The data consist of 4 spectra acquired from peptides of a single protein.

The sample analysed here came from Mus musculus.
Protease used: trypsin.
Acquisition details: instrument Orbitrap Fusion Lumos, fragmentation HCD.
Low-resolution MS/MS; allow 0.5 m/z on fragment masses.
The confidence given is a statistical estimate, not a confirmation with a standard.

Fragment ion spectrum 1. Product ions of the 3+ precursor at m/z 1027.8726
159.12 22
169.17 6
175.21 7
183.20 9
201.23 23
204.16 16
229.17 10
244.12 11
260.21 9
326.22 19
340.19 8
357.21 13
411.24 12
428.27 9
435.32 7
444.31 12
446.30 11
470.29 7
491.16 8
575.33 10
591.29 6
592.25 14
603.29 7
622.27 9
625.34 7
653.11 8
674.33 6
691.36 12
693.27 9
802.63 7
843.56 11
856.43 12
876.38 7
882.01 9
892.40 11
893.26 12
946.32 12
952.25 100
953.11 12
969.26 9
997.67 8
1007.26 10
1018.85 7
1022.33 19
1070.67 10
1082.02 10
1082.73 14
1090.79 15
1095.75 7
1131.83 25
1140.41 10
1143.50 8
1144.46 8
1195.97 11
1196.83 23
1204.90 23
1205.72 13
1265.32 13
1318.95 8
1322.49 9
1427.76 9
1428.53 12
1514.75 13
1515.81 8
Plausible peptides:
  EVPLDHEVLLQCRPPEGVPVAEVEWLK: confident, 99%
Fragment matches:
159.12	imm W
201.23	a2
229.17	b2
260.21	y2
326.22	b3
428.27	y3-H2O
446.30	y3
575.33	y4
674.33	y5
691.36	b6
843.56	y22^3
856.43	y7-H2O
882.01	y23^3
952.25	y25^3
969.26	y17^2
997.67	b18-H2O^2
1070.67	y9
1082.02	y19^2
1095.75	b20-H2O^2
1131.83	y20^2
1140.41	b21^2
1204.90	b22^2
1318.95	b24^2
1322.49	y23^2
1514.75	b13-H2O

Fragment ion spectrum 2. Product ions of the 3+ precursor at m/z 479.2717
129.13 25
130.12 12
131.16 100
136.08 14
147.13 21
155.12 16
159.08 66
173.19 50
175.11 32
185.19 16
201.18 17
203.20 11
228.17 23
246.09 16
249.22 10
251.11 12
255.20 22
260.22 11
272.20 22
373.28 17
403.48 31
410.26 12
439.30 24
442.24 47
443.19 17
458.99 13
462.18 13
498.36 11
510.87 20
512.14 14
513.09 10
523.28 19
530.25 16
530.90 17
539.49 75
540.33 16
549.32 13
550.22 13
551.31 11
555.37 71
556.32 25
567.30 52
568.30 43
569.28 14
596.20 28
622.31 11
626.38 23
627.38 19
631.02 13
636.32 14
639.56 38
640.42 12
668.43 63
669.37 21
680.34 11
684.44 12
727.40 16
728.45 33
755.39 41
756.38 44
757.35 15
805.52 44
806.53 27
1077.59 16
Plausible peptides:
  SASLGSQHLLGLPR: confident, 99%
Fragment matches:
131.16	a2
159.08	b2
175.11	y1
228.17	b3-H2O
246.09	b3
272.20	y2
403.48	y7^2
442.24	y4
443.19	y4 isotope
510.87	y9^2
539.49	y10^2
555.37	y5
556.32	y5 isotope
596.20	y11^2
622.31	b13-H2O^2
639.56	y12^2
668.43	y6
669.37	y6 isotope
805.52	y7
806.53	y7 isotope
1077.59	y10

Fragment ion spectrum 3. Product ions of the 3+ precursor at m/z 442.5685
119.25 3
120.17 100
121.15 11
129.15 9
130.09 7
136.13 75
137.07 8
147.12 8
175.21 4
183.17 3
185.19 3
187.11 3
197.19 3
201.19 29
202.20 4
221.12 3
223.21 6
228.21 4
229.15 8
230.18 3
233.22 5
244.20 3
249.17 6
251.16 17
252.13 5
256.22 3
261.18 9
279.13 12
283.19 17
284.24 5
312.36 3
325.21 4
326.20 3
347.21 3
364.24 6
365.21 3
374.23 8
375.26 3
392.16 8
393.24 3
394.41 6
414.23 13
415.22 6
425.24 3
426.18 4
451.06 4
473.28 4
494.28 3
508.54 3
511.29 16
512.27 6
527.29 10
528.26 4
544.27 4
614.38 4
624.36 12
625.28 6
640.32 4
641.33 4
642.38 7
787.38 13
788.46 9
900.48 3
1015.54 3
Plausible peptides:
  FYDLYLHINK: confident, 99%
Fragment matches:
120.17	imm F
129.15	y1-H2O
136.13	imm Y
147.12	y1
261.18	y2
283.19	a2
374.23	y3
394.41	y6^2
426.18	b3
494.28	y4-NH3
511.29	y4
512.27	y4 isotope
624.36	y5
625.28	y5 isotope
787.38	y6
788.46	y6 isotope
900.48	y7
1015.54	y8

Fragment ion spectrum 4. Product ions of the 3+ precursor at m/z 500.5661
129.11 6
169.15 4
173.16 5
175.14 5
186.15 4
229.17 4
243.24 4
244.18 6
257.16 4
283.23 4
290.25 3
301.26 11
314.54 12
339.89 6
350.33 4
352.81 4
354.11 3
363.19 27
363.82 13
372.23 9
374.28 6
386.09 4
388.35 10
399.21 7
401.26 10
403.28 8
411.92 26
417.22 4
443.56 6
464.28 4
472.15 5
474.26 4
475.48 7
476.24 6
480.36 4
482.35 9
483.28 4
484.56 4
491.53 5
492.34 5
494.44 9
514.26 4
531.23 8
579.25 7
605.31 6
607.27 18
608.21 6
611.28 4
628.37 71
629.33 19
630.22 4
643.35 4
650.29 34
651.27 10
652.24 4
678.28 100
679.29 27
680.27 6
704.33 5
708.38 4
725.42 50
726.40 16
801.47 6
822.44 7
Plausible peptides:
  SRECMAPPPQNGGR: confident, 99%
Fragment matches:
175.14	y1
244.18	b2
363.19	y7^2
388.35	b7^2
411.92	y8^2
514.26	y5-NH3
531.23	y5
607.27	b5
608.21	b5 isotope
611.28	y6-NH3
628.37	y6
629.33	y6 isotope
650.29	a6
678.28	b6
679.29	b6 isotope
725.42	y7
726.40	y7 isotope
822.44	y8

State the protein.
Netrin receptor UNC5B (Unc5b, Q8K1S3).

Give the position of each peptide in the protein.
EVPLDHEVLLQCRPPEGVPVAEVEWLK (163-189), SRECMAPPPQNGGR (323-336), SASLGSQHLLGLPR (526-539), FYDLYLHINK (577-586).

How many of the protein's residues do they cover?
The peptides cover 65 of the 945 residues, i.e. 7%.